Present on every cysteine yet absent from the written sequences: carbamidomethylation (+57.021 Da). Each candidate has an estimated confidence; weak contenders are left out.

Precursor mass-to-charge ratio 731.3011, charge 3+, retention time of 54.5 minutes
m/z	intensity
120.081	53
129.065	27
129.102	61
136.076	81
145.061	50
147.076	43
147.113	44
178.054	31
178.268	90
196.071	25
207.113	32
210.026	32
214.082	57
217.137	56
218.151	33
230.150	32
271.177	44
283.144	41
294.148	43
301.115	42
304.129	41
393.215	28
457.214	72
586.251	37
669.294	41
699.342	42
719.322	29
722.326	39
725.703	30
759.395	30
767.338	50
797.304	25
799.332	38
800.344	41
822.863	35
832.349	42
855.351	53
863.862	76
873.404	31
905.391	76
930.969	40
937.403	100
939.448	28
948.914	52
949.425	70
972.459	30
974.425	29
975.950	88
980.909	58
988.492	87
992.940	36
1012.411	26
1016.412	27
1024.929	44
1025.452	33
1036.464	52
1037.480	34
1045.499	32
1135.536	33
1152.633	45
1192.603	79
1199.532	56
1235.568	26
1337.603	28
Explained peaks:
ion	m/z
immonium F	120.081
y1-H2O	129.102
immonium Y	136.076
b2	145.061
y1	147.113
b3-H2O	214.082
y2-CH4SO	230.150
y2	294.148
b4-H2O	301.115
y3-CH4SO	393.215
y3	457.214
y4	586.251
y5	699.342
y11(2+)	719.322
y12-CH4SO(2+)	767.338
y12(2+)	799.332
y13-NH3(2+)	855.351
y13(2+)	863.862
y14-CH4SO(2+)	905.391
y14(2+)	937.403
y15-CH4SO(2+)	948.914
y7	949.425
y15(2+)	980.909
y8	1036.464
y9-CH4SO	1135.536
y9	1199.532
Sequence: GSSSFECTHYSSYLEYM[Oxidation]K (0.99)
Molecular formula: C95H134N22O34S2; Calculated monoisotopic mass: 2190.8874 Da; Precursor error: -2.7 ppm; Matched intensity: 48%; Protein match: Catechol O-methyltransferase (Comt, O88587); Position in protein: 228-245; Protein's organism: Mus musculus; Measured neutral mass: 2190.881 Da; Order not shown by the fragments: G1-S2, T8-H9, S12-Y13

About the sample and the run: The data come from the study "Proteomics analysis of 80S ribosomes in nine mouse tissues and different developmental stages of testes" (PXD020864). The sample was taken from Mus musculus. The sample: material: liver; time: adult; extract: 80S ribosome (monosome) proteins. Digest: trypsin. Tandem mass spectra were obtained on Orbitrap Fusion Lumos by means of HCD fragmentation.